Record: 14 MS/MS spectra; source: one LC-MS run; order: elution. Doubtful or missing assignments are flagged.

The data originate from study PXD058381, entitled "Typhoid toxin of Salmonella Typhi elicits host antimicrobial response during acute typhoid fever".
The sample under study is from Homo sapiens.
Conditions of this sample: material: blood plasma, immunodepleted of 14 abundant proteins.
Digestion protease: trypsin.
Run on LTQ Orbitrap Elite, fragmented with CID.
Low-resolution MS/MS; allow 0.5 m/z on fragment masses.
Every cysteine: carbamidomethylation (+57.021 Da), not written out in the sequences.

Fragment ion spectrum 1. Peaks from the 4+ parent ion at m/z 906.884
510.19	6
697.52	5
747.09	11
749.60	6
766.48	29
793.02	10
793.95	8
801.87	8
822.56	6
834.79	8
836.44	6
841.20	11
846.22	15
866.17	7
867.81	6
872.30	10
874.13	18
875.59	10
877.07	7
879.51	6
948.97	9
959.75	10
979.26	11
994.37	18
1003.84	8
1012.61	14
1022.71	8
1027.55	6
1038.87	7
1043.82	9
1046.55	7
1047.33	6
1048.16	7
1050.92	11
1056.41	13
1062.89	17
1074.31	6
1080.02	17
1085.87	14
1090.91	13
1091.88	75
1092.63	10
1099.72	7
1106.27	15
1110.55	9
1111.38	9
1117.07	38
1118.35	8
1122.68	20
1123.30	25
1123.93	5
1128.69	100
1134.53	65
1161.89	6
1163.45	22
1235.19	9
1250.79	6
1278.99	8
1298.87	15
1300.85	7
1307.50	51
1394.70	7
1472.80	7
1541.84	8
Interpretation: SHQSSYGQHGSGSSQSSGYGQ[Deamidated]HGSSSGQTSGFGQHR
Confidence: 30%
Other contenders: SHQSSYGQHGSGSSQ[Deamidated]SSGYGQHGSSSGQTSGFGQHR, probability 25%; SHQSSYGQHGSGSSQSSGYGQHGSSSGQTSGFGQ[Deamidated]HR, probability 5%; SHQSSYGQHGSGSSQSSGYGQHGSSSGQ[Deamidated]TSGFGQHR, probability 5%; something unlisted, probability 35%
Positional isomers that this scan does not fully resolve.
Ion assignments under the best match: 747.09 y22+++, 801.87 b16++, 874.13 b18++, 875.59 b8, 959.75 y19-H2O++, 979.26 y30+++, 1012.61 b9, 1043.82 b32+++, 1046.55 y21-H2O++, 1062.89 y32+++ or b33+++, 1091.88 y33+++, 1117.07 b22++, 1134.53 y34+++, 1163.45 y23++, 1235.19 y25++, 1278.99 y26++, 1300.85 b13, 1307.50 y27++

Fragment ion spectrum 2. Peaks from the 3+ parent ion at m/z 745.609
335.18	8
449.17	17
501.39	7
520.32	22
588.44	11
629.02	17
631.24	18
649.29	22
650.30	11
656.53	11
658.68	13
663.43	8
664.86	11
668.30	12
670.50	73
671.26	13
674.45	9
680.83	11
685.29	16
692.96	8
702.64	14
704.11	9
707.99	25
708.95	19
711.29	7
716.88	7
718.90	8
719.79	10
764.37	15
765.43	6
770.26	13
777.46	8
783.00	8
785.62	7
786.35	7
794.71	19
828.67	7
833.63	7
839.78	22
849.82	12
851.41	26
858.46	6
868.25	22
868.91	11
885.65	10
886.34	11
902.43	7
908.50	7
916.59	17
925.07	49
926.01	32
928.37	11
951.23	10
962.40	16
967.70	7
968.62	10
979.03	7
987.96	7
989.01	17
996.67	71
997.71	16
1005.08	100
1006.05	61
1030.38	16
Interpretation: LLCNGDNDCGDQSDEANCR, carrying a sodium ion in place of a proton (+21.982 Da) at an undetermined site
Confidence: 90%
Ion assignments: 335.18 y2, 449.17 y3, 501.39 b4, 520.32 y4, 629.02 b11++, 649.29 y5, 650.30 y5 isotope, 656.53 y11++, 692.96 b12++, 764.37 y6, 765.43 y6 isotope, 851.41 y7, 858.46 b15++, 925.07 y16++, 951.23 b17++, 962.40 y8-NH3, 1005.08 y17++

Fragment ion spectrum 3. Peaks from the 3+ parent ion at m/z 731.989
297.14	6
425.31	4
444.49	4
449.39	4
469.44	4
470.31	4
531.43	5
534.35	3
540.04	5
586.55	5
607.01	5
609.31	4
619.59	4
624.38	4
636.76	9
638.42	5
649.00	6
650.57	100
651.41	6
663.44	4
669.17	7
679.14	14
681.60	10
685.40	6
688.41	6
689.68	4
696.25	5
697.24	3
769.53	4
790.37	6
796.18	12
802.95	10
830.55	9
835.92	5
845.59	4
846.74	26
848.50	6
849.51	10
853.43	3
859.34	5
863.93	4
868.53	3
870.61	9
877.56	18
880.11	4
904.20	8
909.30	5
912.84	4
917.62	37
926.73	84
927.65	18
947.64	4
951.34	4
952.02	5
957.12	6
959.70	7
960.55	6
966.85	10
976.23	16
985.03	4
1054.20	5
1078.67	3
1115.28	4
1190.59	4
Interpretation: unknown

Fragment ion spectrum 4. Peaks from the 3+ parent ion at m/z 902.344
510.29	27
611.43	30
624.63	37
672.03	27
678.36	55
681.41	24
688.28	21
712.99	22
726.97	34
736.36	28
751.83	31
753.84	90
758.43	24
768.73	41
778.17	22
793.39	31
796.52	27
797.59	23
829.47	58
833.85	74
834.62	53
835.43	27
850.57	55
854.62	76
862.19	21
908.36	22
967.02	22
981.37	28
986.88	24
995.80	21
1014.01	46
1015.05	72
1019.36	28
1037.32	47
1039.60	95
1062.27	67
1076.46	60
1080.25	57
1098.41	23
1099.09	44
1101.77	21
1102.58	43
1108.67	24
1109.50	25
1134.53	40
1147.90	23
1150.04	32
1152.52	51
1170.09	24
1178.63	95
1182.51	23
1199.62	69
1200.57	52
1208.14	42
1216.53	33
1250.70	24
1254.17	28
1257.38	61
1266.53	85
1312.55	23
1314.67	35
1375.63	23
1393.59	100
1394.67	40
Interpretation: HLVCNGDQDCLD[Dehydrated]GSDEDDCEDVR
Confidence: 30%
Other contenders: HLVCNGDQDCLDGSD[Dehydrated]EDDCEDVR, probability 30%; HLVCNGDQDCLDGS[Dehydrated]DEDDCEDVR, probability 25%; something unlisted, probability 15%
Positional isomers that this scan does not fully resolve.
Ion assignments under the best match: 510.29 b4, 678.36 y5, 681.41 b6, 688.28 y12-H2O++, 753.84 y13++, 793.39 y6, 796.52 b7, 833.85 y14++, 908.36 y7, 1039.60 b9, 1098.41 y19++, 1152.52 y9, 1178.63 y20++, 1182.51 b10-NH3, 1199.62 b10, 1200.57 b10 isotope, 1216.53 b21++, 1312.55 b11, 1393.59 y12, 1394.67 y12 isotope

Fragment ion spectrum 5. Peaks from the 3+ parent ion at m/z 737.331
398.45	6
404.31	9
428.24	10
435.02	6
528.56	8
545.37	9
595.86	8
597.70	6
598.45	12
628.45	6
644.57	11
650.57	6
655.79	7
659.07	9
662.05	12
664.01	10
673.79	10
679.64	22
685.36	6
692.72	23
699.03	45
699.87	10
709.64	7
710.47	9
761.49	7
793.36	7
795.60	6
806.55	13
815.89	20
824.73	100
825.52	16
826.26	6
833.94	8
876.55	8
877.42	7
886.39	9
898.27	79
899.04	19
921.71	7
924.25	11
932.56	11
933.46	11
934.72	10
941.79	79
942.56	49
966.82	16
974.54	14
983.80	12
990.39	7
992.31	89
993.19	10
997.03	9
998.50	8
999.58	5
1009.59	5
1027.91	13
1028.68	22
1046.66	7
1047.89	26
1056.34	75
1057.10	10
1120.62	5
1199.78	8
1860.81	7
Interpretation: VGATSFYSTCQSN[Deamidated]GKWSNSK
Confidence: 90%
Ion assignments: 435.02 y4, 545.37 b6-H2O, 662.05 y17+++, 685.36 y18+++, 699.03 y12++, 806.55 y7, 824.73 y14++, 886.39 a9, 898.27 y15++, 941.79 y16++, 990.39 y9-H2O, 992.31 y17++, 1027.91 y18++, 1056.34 y19++

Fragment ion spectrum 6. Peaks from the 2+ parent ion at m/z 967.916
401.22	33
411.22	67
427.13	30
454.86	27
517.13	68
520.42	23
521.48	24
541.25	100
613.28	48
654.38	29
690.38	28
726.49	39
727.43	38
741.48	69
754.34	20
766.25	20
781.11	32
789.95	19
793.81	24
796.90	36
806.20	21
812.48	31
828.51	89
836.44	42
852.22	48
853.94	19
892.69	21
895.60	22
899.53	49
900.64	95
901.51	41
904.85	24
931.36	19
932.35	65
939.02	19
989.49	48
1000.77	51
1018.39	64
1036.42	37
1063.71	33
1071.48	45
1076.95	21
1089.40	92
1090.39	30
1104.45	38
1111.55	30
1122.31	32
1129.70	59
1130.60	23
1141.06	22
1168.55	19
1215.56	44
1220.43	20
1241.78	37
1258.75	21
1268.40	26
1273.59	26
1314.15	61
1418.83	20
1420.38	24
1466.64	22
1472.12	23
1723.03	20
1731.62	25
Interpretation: [Formyl]-AEQCCEETASSISLHGK
Confidence: 60%
Other contenders: something unlisted, probability 40%
Ion assignments: 517.13 b4, 541.25 y5, 654.38 y6, 741.48 y7, 789.95 y14++, 806.20 b6, 828.51 y8, 853.94 y15++, 899.53 y9, 1000.77 y10, 1018.39 b8-H2O, 1036.42 b8, 1089.40 b9-H2O, 1111.55 y11-H2O, 1129.70 y11, 1130.60 y11 isotope, 1258.75 y12, 1418.83 y13, 1731.62 b15

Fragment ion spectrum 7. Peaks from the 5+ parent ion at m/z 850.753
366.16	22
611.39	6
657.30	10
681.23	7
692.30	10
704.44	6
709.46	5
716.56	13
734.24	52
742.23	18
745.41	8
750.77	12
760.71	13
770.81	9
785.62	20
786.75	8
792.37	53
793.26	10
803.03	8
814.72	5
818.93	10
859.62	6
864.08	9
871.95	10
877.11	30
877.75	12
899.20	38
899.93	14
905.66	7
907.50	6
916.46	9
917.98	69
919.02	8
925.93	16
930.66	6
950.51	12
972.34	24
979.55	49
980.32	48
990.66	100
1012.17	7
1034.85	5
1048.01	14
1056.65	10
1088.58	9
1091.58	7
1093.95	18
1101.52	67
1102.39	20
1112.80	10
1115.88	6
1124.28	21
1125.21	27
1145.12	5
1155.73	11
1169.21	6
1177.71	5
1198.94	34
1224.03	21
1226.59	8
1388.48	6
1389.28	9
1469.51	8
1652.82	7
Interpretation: CICPEGPHHPSCYSQVN[Deamidated]ECLSNPCIHGNCTGGLSGYK via the M+2 peak
Confidence: 15%
Other contenders: CICPEGPHHPSCYSQVNECLSNPCIHGNCTGGLSGYK via the M+3 peak, probability 10%; CICPEGPHHPSCYSQVNECLSN[Deamidated]PCIHGNCTGGLSGYK via the M+2 peak, probability 10%; CICPEGPHHPSCYSQVNECLSNPCIHGN[Deamidated]CTGGLSGYK via the M+2 peak, probability 5%; something unlisted, probability 60%
Either deamidation, or the instrument picked a heavier isotope.
Ion assignments under the best match: 681.23 y7, 742.23 y20+++, 877.11 b22+++, 1048.01 y19++, 1056.65 y10, 1088.58 b9, 1112.80 y20++

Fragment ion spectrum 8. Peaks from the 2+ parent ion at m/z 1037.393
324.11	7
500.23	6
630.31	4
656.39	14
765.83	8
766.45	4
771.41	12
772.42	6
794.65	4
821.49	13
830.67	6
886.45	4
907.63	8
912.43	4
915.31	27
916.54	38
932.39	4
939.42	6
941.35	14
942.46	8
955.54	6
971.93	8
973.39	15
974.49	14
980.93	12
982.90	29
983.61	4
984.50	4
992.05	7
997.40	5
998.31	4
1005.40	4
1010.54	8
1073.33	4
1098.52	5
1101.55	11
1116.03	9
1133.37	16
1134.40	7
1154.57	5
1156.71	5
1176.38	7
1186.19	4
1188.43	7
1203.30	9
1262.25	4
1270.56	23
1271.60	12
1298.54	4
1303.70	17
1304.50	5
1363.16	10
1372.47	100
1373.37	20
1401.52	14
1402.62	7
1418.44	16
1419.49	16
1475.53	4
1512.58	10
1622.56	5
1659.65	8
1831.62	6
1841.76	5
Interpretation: IEGDEEMHCSDDGFW[Dioxidation]SK
Confidence: 85%
Other contenders: something unlisted, probability 15%
Ion assignments: 656.39 y5, 765.83 y12++, 771.41 y6, 772.42 y6 isotope, 821.49 y13-H2O++, 886.45 y7, 907.63 y15-H2O++, 916.54 y15++, 941.35 b8, 942.46 b8 isotope, 971.93 y16-H2O++, 973.39 y8, 980.93 y16++, 1101.55 b9, 1133.37 y9, 1134.40 y9 isotope, 1188.43 b10, 1270.56 y10, 1271.60 y10 isotope, 1401.52 y11, 1402.62 y11 isotope, 1418.44 b12, 1419.49 b12 isotope, 1475.53 b13, 1512.58 y12-H2O, 1622.56 b14, 1659.65 y13, 1831.62 y15

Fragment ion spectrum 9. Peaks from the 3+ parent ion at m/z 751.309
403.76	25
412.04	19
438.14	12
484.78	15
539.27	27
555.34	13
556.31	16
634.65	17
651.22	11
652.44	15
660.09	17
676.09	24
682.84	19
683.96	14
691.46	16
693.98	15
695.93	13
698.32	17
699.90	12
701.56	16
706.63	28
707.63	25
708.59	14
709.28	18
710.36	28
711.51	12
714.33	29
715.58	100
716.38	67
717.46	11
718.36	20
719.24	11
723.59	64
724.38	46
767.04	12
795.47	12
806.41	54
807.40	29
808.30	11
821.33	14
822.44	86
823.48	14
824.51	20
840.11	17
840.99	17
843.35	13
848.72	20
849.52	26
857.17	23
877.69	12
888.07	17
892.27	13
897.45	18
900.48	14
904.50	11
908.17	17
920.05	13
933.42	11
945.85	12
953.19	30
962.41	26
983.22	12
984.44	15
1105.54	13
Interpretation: MHSM[Oxidation]NGFM[Dioxidation]YGNQPGLTMCK
Confidence: 45%
Other contenders: M[Oxidation]HSMNGFM[Dioxidation]YGNQPGLTMCK, probability 35%; M[Oxidation]HSM[Dioxidation]NGFMYGNQPGLTMCK, probability 10%
Positional isomers that this scan does not fully resolve.
Ion assignments under the best match: 438.14 y3, 539.27 y4, 652.44 y5, 660.09 b11++, 709.28 y6, 723.59 b12++, 806.41 y7, 807.40 y7 isotope, 821.33 b7, 908.17 b16++, 984.44 b8, 1105.54 y10

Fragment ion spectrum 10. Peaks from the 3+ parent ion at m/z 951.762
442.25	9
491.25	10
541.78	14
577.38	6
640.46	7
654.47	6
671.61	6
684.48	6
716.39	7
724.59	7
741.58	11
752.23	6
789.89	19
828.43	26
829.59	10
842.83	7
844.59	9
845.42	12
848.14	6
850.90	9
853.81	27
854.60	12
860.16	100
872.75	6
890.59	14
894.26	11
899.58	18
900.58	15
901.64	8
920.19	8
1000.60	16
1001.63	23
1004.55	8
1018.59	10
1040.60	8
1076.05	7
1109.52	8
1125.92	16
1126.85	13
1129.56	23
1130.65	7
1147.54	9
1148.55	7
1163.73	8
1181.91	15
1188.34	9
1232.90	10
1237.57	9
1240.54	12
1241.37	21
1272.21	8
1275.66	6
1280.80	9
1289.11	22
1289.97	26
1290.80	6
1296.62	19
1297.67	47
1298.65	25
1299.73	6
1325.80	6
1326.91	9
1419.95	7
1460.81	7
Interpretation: [Formyl]-FTPTETNKAEQCCEETASSISLHGK
Confidence: 90%
Ion assignments: 654.47 y6, 724.59 y7-NH3, 741.58 y7, 828.43 y8, 829.59 y8 isotope, 860.16 y23+++, 899.58 y9, 1000.60 y10, 1004.55 b17-H2O++, 1018.59 b9, 1125.92 y20++, 1129.56 y11, 1147.54 b10, 1148.55 b10 isotope, 1240.54 y22++, 1275.66 b11, 1289.11 y23++, 1325.80 b23++

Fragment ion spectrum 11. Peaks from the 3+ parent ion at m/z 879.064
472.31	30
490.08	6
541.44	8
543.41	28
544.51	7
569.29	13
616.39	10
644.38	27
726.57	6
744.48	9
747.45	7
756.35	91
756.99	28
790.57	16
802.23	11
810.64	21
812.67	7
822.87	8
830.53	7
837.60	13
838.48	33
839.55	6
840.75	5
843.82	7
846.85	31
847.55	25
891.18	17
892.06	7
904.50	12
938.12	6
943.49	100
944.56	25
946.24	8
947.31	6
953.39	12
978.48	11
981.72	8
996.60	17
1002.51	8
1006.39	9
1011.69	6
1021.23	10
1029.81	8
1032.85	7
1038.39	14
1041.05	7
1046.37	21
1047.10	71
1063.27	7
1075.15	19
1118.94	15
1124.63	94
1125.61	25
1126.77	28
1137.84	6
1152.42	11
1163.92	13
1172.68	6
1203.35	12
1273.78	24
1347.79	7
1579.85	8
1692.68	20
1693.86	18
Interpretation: WSGQTAICDN[Ammonia-loss]GAGYCSNPGIPIGTR
Confidence: 30%
Other contenders: something unlisted, probability 70%
Ion assignments: 543.41 y5, 544.51 y5 isotope, 744.48 b7, 810.64 y8, 812.67 b15++, 847.55 b16-H2O++, 904.50 b8 or b17-H2O++, 946.24 y18++, 1011.69 y10, 1038.39 y20++ or b20-H2O++, 1047.10 b20++, 1152.42 b22++

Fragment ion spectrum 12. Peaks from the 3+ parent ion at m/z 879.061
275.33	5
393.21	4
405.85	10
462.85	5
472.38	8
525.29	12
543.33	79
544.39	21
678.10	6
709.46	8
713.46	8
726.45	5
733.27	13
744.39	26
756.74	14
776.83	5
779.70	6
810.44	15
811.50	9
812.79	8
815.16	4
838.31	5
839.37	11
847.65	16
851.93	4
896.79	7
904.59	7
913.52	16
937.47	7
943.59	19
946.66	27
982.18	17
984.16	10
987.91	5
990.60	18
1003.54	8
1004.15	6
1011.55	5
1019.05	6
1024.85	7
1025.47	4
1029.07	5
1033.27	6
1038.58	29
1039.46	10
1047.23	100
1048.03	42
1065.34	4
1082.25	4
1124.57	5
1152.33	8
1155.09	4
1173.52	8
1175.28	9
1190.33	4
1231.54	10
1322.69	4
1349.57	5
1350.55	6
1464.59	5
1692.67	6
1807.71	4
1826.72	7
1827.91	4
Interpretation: WSGQTAICDN[Ammonia-loss]GAGYCSNPGIPIGTR
Confidence: 35%
Other contenders: something unlisted, probability 65%
Ion assignments: 405.85 y8++, 462.85 y9++, 525.29 y5-H2O, 543.33 y5, 544.39 y5 isotope, 713.46 y7, 726.45 b7-H2O, 733.27 b14++, 744.39 b7, 810.44 y8, 811.50 y8 isotope, 812.79 b15++, 847.65 b16-H2O++, 913.52 b17++, 937.47 y18-H2O++, 946.66 y18++, 990.60 b19++, 1011.55 y10, 1038.58 y20++, 1047.23 b20++, 1173.52 b11, 1464.59 b14, 1807.71 b17-H2O

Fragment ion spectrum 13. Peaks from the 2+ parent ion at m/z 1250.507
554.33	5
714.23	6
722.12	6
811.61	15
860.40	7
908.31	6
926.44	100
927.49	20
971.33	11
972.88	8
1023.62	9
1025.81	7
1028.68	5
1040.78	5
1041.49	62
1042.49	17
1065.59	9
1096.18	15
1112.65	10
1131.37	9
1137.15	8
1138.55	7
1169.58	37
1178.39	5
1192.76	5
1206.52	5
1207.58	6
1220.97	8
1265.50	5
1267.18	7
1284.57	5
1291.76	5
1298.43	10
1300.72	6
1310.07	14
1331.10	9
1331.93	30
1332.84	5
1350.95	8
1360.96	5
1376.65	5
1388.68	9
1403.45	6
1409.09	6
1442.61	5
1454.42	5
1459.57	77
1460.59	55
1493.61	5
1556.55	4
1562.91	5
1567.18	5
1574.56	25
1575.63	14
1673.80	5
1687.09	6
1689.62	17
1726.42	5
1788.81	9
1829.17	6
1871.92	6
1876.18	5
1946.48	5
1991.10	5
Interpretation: unassigned

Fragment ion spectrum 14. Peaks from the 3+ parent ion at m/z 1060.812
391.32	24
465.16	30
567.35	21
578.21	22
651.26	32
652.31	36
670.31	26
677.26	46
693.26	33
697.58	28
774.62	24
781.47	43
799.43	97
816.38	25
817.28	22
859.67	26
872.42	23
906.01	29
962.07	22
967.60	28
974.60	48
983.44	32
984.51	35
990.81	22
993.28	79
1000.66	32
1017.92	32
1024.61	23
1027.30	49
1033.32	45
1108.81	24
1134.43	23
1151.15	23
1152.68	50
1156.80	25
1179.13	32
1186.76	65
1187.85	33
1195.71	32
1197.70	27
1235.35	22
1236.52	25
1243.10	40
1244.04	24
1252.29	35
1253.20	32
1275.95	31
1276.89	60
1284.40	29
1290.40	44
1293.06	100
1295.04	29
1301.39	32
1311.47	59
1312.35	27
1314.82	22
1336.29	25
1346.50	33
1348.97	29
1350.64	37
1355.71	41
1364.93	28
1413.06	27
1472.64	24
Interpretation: no confident match